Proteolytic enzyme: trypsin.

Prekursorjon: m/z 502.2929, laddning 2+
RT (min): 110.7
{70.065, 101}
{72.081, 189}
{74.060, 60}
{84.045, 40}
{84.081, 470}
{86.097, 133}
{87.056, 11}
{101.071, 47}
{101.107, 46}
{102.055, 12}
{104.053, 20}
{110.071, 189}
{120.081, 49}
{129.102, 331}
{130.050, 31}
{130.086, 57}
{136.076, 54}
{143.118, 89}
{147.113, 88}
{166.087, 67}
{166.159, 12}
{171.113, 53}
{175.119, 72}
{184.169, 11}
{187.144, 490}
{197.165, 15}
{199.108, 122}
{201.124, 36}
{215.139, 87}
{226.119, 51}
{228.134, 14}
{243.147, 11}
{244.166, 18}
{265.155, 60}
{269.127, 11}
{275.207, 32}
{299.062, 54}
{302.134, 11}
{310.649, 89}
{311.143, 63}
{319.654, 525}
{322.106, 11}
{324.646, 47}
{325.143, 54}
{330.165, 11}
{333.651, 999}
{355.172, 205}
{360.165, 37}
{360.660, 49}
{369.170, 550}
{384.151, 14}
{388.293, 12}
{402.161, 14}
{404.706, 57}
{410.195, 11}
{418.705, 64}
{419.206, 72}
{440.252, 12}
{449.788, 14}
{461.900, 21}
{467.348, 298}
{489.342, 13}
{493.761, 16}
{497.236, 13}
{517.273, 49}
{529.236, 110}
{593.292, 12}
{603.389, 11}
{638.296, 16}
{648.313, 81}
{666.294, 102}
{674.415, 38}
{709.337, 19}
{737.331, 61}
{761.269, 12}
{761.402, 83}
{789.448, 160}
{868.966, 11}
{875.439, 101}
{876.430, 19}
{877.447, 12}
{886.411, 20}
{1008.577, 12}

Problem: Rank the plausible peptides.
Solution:
- TLDANTLKK	99%

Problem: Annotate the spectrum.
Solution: y1 (147.113), y2 (275.207), y3 (388.293), y4 (489.342), y5 (603.389), y6 (674.415), y7 (789.448), b2 (215.139), b3 (330.165), y1-18 (129.102), y1-17 (130.086), b5-18 (497.236), a1 (74.060), a2 (187.144), imm(K-17) (84.081), imm(L/I) (86.097), imm(N) (87.056), imm(K) (101.107)

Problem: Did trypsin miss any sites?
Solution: Missed cleavage count: 1; located after K8.